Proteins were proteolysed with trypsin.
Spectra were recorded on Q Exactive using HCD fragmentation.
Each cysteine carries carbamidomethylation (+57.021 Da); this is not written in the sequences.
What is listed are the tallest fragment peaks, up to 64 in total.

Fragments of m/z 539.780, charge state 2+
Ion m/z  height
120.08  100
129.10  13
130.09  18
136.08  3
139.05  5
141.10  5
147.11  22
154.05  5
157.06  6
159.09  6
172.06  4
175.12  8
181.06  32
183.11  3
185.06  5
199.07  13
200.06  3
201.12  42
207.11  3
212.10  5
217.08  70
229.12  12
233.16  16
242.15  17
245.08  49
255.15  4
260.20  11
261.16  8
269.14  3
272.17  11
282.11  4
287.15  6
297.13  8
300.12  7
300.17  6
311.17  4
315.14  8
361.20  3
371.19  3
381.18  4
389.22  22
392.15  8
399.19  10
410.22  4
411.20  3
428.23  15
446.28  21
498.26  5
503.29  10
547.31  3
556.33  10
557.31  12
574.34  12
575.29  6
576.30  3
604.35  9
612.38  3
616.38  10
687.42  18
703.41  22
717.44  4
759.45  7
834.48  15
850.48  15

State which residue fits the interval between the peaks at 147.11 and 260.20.
The match is leucine or isoleucine (L/I): gap 113.09, residue mass 113.08.

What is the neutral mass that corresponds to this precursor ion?
From (m/z − 1.00728) × 2 we get 1077.545 Da.

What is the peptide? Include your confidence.
DEFLQWIK, probability 99%

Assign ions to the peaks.
120.08 = immonium F; 129.10 = y1-H2O; 130.09 = y1-NH3; 147.11 = y1; 159.09 = immonium W; 217.08 = a2; 233.16 = internal FL-CO; 242.15 = internal LQ; 245.08 = b2; 260.20 = y2; 261.16 = internal FL; 272.17 = internal WI-CO; 287.15 = internal QW-CO; 300.17 = internal WI; 315.14 = internal QW; 389.22 = internal FLQ; 392.15 = b3; 428.23 = internal LQW; 446.28 = y3; 556.33 = y4-H2O; 557.31 = y4-NH3; 574.34 = y4; 687.42 = y5; 834.48 = y6

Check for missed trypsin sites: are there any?
No missed sites.

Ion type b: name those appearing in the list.
b2 and b3.

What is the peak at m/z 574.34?
The peak at m/z 574.34 is y4: the last 4 residues (QWIK), charge 1+.

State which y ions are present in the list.
y1, y2, y3, y4, y5 and y6.